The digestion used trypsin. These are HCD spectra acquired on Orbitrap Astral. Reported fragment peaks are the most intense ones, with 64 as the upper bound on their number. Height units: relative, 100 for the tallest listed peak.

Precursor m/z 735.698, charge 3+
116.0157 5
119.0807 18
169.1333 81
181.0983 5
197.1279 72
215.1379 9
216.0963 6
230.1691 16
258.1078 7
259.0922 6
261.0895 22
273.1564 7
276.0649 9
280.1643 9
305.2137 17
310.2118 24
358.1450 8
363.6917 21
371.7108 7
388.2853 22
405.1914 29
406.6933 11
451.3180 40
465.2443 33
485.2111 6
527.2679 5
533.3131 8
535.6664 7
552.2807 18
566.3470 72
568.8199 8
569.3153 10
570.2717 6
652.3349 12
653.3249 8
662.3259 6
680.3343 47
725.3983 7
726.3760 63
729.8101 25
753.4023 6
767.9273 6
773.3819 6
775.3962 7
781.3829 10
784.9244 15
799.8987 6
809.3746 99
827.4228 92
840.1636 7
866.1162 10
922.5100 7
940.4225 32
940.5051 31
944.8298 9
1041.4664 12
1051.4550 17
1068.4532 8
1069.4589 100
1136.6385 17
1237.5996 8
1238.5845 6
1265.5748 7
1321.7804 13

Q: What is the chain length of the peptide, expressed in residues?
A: 13 amino acid residues.

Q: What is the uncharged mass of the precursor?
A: 2204.072 Da, from (m/z − 1.00728) × 3.

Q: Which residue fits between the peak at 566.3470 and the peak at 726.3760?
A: Spacing 160.0290 -> cysteine (C) with carbamidomethylation, residue mass 160.0306.

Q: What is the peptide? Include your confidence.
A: (tmtpro)-C(cam)SQEMEPVITC(cam)DK(tmtpro), probability 99%

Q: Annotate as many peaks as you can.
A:
| m/z | ion |
|---|---|
| 451.3180 | y_1 |
| 566.3470 | y_2 |
| 726.3760 | y_3 |
| 363.6917 | y_3 2+ |
| 827.4228 | y_4 |
| 940.5051 | y_5 |
| 1136.6385 | y_7 |
| 568.8199 | y_7 2+ |
| 465.2443 | b_1 |
| 552.2807 | b_2 |
| 680.3343 | b_3 |
| 809.3746 | b_4 |
| 940.4225 | b_5 |
| 1069.4589 | b_6 |
| 1265.5748 | b_8 |
| 922.5100 | y_5-H2O |
| 662.3259 | b_3-H2O |
| 1051.4550 | b_6-H2O |
| 652.3349 | a_3 |
| 781.3829 | a_4 |
| 1041.4664 | a_6 |
| 169.1333 | int(PV-CO) |
| 197.1279 | int(PV) |
| 215.1379 | int(IT) |
| 216.0963 | int(SQ) |
| 258.1078 | int(QE) |
| 261.0895 | int(EM) |
| 276.0649 | int(C(cam)D) |
| 310.2118 | int(PVI) |
| 358.1450 | int(MEP) |
| 305.2137 | intact tag |

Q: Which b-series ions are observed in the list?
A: b1, b2, b3, b4, b5, b6 and b8.

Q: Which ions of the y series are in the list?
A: y1, y2, y3, y4, y5 and y7.